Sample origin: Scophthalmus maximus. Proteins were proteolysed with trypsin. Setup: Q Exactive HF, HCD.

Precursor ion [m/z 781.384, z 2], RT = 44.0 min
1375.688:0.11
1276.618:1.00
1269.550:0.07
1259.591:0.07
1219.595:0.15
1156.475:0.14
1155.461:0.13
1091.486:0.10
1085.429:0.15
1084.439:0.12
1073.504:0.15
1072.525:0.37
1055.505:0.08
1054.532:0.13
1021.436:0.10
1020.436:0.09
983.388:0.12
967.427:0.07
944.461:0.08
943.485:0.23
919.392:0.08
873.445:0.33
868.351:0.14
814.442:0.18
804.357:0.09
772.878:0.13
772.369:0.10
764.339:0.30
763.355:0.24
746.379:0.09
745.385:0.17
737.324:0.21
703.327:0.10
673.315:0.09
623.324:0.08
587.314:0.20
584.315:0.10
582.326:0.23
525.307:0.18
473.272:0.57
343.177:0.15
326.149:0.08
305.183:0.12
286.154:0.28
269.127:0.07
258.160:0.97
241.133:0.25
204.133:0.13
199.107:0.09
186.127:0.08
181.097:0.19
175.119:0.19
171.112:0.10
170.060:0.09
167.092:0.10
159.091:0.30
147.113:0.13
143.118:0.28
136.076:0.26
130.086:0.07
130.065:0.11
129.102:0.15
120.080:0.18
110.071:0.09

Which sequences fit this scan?
WVGFEENLNPATGK - 0.99

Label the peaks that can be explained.
120.080 -> immonium F, 129.102 -> y1-H2O, 130.086 -> y1-NH3, 147.113 -> y1, 159.091 -> immonium W, 204.133 -> y2, 258.160 -> a2, 286.154 -> b2, 305.183 -> y3, 343.177 -> b3, 473.272 -> y5, 587.314 -> y6, 772.878 -> parent-NH3²⁺, 814.442 -> y8, 943.485 -> y9, 1055.505 -> y10-NH3, 1072.525 -> y10, 1219.595 -> y11, 1259.591 -> y12-NH3, 1276.618 -> y12, 1375.688 -> y13

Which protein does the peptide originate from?
Anion exchange protein (SMAX5B_016078, A0A2U9CRY1), residues 210 to 223; it is shared, with other genes numbering 2.

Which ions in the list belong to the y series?
y1, y2, y3, y5, y6, y8, y9, y10, y11, y12 and y13.